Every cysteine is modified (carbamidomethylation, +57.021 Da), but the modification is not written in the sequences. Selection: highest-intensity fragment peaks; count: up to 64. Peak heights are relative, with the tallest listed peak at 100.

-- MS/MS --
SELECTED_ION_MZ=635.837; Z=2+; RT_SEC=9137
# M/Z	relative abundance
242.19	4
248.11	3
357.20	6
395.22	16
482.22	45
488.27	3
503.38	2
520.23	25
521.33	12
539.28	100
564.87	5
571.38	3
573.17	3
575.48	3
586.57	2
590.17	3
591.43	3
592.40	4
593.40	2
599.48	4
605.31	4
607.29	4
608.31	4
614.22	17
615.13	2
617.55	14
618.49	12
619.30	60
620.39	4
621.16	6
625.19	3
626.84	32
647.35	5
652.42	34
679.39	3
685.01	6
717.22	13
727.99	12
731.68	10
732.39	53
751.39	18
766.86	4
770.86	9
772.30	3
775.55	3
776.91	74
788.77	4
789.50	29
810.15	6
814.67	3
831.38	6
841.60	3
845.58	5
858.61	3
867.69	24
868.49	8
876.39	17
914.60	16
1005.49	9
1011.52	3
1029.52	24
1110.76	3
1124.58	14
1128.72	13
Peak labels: 539.28 = y_5+, 619.30 = b_5+, 732.39 = b_6+, 482.22 = y_4+, 652.42 = y_6+, 626.84 = p-H2O++, 789.50 = b_7+, 520.23 = b_4+, 1029.52 = y_9+, 751.39 = y_7+, 876.39 = b_8+, 914.60 = y_8+, 395.22 = y_3+, 1124.58 = b_10+, 1128.72 = y_10+, 1005.49 = b_9-H2O+, 357.20 = b_3+, 564.87 = y_10++, 620.39 = b_5+ isotope, 242.19 = b_2+, 248.11 = y_2+, 1011.52 = y_9-H2O+
Interpretation: (carb)-VVDYVLGSFTK
Chance of being right: 90%
PTMs: carbamylation on the N-terminus
Calculated monoisotopic mass: 1269.6605 Da
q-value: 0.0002
Protein: Peptidyl-tRNA hydrolase (pth, P37470)
Location: 142-152
Neutral mass: 1269.659 Da
Order not fixed by the main ion series: none

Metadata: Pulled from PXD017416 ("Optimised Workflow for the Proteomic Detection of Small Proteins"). Origin (species): Bacillus subtilis subsp. subtilis str. 168. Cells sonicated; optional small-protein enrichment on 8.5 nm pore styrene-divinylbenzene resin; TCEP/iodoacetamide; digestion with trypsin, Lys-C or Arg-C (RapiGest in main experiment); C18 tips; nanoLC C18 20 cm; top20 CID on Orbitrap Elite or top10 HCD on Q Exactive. The sample: strain: 168 trp+; material: cells; extract: Lys-C digest; method: LTQ Orbitrap Elite, CID. The digest was prepared with trypsin. Fragment ions were generated by CID. Low-resolution MS/MS; allow 0.5 m/z on fragment masses.